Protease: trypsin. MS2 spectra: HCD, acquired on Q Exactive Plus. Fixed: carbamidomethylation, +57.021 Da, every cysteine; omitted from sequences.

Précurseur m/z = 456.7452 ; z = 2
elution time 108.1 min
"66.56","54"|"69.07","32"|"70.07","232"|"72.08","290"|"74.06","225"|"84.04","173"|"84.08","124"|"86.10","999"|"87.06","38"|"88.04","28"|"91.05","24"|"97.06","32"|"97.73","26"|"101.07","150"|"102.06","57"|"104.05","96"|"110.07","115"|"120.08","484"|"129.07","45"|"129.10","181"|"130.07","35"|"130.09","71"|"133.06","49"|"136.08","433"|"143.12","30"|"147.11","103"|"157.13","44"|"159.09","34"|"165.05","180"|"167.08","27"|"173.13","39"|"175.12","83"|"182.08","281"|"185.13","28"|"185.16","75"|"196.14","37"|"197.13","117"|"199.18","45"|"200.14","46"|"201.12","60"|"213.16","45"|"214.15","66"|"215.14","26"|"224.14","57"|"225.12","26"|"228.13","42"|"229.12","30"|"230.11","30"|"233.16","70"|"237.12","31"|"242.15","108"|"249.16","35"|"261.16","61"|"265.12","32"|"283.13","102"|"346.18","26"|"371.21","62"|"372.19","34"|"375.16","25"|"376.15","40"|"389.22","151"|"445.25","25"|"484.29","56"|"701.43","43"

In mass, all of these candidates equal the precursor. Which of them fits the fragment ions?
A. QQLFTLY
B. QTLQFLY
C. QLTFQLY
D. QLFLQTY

Final answer: D, QLFLQTY.

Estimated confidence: fairly confident
What each peak is: 182.08 -> y1 +Y; 283.13 -> y2 +T; 242.15 -> b2 +QL; 389.22 -> b3 +F; 265.12 -> y2-H2O; 224.14 -> b2-H2O; 225.12 -> b2-NH3; 371.21 -> b3-H2O; 372.19 -> b3-NH3; 484.29 -> b4-H2O; 101.07 -> a1; 214.15 -> a2; 230.11 -> int QT; 233.16 -> int LF-CO; 261.16 -> int LF; 74.06 -> immonium T; 84.04 -> immonium Q-NH3; 86.10 -> immonium L/I; 120.08 -> immonium F; 136.08 -> immonium Y